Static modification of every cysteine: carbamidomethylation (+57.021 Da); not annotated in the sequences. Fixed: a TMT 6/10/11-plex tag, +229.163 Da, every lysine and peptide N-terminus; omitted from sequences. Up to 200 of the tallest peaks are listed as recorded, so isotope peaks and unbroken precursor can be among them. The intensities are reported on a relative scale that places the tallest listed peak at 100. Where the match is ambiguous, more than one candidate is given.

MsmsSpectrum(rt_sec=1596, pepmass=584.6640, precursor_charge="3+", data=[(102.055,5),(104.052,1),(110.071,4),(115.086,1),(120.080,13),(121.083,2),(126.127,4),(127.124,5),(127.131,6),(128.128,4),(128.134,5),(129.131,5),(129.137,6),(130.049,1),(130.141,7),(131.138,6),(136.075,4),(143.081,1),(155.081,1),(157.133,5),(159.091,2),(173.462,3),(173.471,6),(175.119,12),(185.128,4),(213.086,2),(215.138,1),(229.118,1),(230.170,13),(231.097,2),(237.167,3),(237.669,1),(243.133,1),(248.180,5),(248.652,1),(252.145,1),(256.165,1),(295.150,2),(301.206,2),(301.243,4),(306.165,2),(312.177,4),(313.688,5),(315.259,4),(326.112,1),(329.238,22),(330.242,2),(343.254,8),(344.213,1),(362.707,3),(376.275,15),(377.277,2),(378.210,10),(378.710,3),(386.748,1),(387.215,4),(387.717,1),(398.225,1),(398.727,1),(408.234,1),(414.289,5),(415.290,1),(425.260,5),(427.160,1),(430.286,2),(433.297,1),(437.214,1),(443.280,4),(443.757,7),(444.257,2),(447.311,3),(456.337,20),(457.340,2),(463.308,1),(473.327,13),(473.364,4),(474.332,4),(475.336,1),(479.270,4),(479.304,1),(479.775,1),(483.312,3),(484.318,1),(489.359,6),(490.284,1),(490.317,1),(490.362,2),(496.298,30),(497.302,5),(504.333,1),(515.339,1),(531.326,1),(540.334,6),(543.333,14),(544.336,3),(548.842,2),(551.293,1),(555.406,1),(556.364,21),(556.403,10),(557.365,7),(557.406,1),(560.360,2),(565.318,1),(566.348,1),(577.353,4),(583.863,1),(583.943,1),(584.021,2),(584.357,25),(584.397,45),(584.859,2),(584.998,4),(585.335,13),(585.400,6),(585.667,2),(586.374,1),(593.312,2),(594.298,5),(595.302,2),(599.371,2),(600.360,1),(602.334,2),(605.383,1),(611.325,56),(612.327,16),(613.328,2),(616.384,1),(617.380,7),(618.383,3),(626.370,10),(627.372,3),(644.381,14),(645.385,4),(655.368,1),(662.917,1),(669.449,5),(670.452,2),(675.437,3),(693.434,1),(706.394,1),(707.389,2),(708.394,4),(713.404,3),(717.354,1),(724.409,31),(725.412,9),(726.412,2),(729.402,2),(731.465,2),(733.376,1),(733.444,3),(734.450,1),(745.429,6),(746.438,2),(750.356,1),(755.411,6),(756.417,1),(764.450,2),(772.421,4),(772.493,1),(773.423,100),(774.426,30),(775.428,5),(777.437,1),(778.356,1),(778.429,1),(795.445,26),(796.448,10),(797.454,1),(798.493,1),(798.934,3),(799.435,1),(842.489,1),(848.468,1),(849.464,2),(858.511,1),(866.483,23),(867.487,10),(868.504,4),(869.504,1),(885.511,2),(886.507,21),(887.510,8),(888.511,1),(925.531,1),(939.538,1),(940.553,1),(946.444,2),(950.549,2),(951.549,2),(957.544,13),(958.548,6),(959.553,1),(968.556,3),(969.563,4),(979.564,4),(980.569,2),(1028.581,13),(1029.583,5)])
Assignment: ALETELAALN[Deamidated]ALHR
Probability correct: 0.99
Runners-up: none found
Modifications: deamidation on N10 | Chemical formula: C74[13C]4H131N20[15N]O24 | Calculated monoisotopic mass: 1750.9780 Da | Precursor error: -4.5 ppm | Matched intensity: 59% | Backbone bonds with an ion: 13 of 13 | Organism: Chaetomium thermophilum | Neutral mass: 1750.970 Da | Residues the ladder does not order: none
Marked peaks: 175.119 is y1, 312.177 is y2, 425.260 is y3, 496.298 is y4, 248.652 is y4++, 611.325 is y5, 306.165 is y5++, 724.409 is y6, 362.707 is y6++, 795.445 is y7, 398.225 is y7++, 866.483 is y8, 979.564 is y9, 490.284 is y9++, 301.206 is b1, 414.289 is b2, 543.333 is b3, 644.381 is b4, 773.423 is b5, 886.507 is b6, 957.544 is b7, 1028.581 is b8, 295.150 is y2-NH3, 408.234 is y3-NH3, 479.270 is y4-NH3, 594.298 is y5-NH3, 707.389 is y6-NH3, 626.370 is b4-H2O, 755.411 is b5-H2O, 868.504 is b6-H2O, 939.538 is b7-H2O, 515.339 is a3, 616.384 is a4, 745.429 is a5, 858.511 is a6, 115.086 is internal AA-CO, 143.081 is internal AA, 157.133 is internal LA-CO, 185.128 is internal LA, 213.086 is internal ET-H2O, 215.138 is internal LE-CO, 229.118 is internal LN[Deamidated], 231.097 is internal ET, 243.133 is internal LE, 256.165 is internal LAA, 437.214 is internal N[Deamidated]ALH, 102.055 is imm. E, 110.071 is imm. H, 230.170 is cleaved tag, 126.127 is reporter ion, 127.124 is reporter ion, 127.131 is reporter ion, 128.128 is reporter ion, 128.134 is reporter ion, 129.131 is reporter ion, 129.137 is reporter ion, 130.141 is reporter ion, 131.138 is reporter ion, 398.727 is y7++ isotope, 415.290 is b2 isotope, 497.302 is y4 isotope, 544.336 is b3 isotope, 595.302 is y5-NH3 isotope, 612.327 is y5 isotope, 613.328 is y5 2nd isotope, 627.372 is b4-H2O isotope, 645.385 is b4 isotope, 725.412 is y6 isotope, 726.412 is y6 2nd isotope, 746.438 is a5 isotope, 756.417 is b5-H2O isotope, 774.426 is b5 isotope, 775.428 is b5 2nd isotope, 796.448 is y7 isotope, 797.454 is y7 2nd isotope, 867.487 is y8 isotope, 869.504 is b6-H2O isotope, 887.510 is b6 isotope, 888.511 is b6 2nd isotope, 958.548 is b7 isotope, 959.553 is b7 2nd isotope, 980.569 is y9 isotope, 1029.583 is b8 isotope

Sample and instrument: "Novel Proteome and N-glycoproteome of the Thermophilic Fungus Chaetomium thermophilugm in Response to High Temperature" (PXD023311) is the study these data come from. Material from Thermochaetoides thermophila was analysed. Sample conditions: strain: CGMCC 3.17990; material: mycelium; medium: CCM medium; time: 3 days growth; temperature: 30, 50 and 55 °C mixed in one TMT set; fraction: 12. enzyme=trypsin. Instrument = Q Exactive Plus; fragmentation = HCD.